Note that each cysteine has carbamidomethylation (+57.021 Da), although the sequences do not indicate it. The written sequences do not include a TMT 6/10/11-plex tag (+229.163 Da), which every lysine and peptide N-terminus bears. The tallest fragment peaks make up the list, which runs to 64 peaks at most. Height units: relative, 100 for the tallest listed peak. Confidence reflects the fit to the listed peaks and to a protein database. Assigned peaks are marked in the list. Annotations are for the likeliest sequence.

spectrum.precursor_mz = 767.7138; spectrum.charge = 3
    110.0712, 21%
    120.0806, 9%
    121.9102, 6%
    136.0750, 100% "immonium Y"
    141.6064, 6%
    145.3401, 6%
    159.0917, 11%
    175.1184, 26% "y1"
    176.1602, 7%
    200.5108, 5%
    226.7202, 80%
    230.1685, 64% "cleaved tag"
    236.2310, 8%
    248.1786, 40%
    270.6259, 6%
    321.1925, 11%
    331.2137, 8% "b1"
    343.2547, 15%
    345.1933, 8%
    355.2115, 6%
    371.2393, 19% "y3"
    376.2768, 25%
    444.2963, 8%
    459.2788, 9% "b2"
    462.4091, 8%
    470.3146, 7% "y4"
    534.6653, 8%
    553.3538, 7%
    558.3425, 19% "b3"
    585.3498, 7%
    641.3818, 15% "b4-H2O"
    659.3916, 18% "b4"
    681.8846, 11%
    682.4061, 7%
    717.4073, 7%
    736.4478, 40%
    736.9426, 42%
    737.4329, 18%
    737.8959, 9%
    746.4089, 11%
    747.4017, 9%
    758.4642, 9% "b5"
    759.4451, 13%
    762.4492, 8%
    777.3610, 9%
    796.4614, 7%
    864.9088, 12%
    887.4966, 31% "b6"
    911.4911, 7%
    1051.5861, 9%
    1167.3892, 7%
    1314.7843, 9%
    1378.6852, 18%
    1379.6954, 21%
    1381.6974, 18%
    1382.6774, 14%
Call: TQVTVEYYNDNGAM(ox)VPVR (0.99)
Elemental formula: C97[13C]4H158N25[15N]O33S | Explained intensity: 35% | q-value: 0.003

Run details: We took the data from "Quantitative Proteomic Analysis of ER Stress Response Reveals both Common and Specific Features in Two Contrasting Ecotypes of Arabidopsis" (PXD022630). The sample derives from Arabidopsis thaliana. The protease here was trypsin. Setup: Q Exactive, HCD.